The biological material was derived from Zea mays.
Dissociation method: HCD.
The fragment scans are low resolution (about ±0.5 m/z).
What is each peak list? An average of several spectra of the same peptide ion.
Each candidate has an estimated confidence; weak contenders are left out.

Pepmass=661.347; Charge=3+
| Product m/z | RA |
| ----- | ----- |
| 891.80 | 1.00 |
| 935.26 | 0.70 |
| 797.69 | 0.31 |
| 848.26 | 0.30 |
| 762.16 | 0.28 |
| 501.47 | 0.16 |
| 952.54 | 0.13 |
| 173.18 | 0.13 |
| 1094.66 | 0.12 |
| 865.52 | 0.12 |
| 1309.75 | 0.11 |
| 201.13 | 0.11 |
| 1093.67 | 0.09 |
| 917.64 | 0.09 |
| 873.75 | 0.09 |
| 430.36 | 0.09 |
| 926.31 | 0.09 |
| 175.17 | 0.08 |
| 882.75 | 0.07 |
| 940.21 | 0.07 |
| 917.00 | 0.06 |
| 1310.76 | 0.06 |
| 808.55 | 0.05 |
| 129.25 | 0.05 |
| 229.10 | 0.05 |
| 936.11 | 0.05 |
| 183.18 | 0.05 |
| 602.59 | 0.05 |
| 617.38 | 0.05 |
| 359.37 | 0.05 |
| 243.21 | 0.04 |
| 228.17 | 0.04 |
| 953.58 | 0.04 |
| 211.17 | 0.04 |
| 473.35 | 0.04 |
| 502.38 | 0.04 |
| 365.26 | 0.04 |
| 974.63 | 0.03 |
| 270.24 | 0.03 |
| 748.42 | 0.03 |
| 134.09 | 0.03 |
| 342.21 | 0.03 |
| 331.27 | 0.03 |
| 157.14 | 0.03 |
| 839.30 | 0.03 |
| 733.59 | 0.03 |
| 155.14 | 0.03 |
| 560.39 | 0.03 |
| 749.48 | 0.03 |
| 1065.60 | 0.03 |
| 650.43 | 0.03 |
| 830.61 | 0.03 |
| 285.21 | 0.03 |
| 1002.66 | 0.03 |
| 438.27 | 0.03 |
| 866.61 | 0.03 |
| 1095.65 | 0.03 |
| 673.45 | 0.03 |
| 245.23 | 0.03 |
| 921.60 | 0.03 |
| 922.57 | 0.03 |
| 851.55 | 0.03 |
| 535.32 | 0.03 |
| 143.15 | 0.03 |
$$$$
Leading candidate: LSSTAGRPFLSGFC(+57.02)AAALR
Confidence: very strong
Competing matches: none in contention
Mods: carbamidomethylation on C14
Elemental formula: C87H140N26O25S
Theoretical neutral mass: 1981.0204 Da
Explained intensity: 73%
Bonds covered: 15 of 18
Order taken from the database: S3-T4, P8-F9, A17-L18
Marked peaks: 157.14 [y1-H2O], 173.18 [a2], 175.17 [y1], 183.18 [b2-H2O], 201.13 [b2], 331.27 [y6²⁺], 359.37 [y3], 430.36 [y4], 501.47 [y5], 502.38 [y5+i], 673.45 [b7], 733.59 [y13²⁺], 762.16 [y14²⁺], 797.69 [y15²⁺], 808.55 [y7], 848.26 [y16²⁺ or b17²⁺], 865.52 [y8], 866.61 [y8+i], 891.80 [y17²⁺], 917.64 [b9], 926.31 [y18-H2O²⁺], 935.26 [y18²⁺], 952.54 [y9], 953.58 [y9+i], 1065.60 [y10], 1309.75 [y12], 1310.76 [y12+i]